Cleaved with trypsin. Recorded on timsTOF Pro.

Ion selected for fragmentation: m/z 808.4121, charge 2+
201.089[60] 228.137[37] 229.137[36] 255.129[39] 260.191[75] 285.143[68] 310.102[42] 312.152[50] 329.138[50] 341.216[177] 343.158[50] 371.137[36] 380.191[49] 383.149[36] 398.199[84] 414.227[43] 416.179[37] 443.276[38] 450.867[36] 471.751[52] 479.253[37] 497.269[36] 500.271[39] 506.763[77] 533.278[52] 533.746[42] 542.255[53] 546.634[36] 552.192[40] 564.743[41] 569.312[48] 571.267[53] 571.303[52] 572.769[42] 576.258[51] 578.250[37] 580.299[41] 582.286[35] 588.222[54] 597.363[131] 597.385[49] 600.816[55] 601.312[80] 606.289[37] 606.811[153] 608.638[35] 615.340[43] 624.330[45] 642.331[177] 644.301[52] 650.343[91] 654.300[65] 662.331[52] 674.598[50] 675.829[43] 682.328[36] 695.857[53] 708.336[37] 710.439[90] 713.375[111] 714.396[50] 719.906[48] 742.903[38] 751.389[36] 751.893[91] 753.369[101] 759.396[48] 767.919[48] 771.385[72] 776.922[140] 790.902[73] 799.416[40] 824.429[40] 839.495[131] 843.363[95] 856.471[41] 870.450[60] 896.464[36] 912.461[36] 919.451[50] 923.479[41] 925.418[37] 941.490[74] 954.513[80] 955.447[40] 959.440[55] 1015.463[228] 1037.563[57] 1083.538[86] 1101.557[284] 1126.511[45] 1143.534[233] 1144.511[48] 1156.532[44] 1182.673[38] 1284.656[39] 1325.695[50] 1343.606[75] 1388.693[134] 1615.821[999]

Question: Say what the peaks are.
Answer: 228.137 is b2+; 380.191 is int(EIH); 398.199 is b4-H2O+; 497.269 is b5-H2O+; 597.363 is y5+; 600.816 is y10++; 642.331 is y11-H2O++; 644.301 is b6-H2O+; 662.331 is b6+; 751.389 is y13++; 799.416 is prec-H2O++; 839.495 is y7+; 954.513 is y8+; 1037.563 is y9-CH4SO+; 1083.538 is y9-H2O+; 1101.557 is y9+; 1156.532 is b10+; 1284.656 is y11-NH3+; 1388.693 is y12+; 1615.821 is prec+

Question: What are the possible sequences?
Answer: NLSTVM(ox)DEIHTVLK (0.90)

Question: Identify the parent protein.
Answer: Cell division cycle and apoptosis regulator protein 1 (CCAR1, Q17R04), residues 1116 to 1129.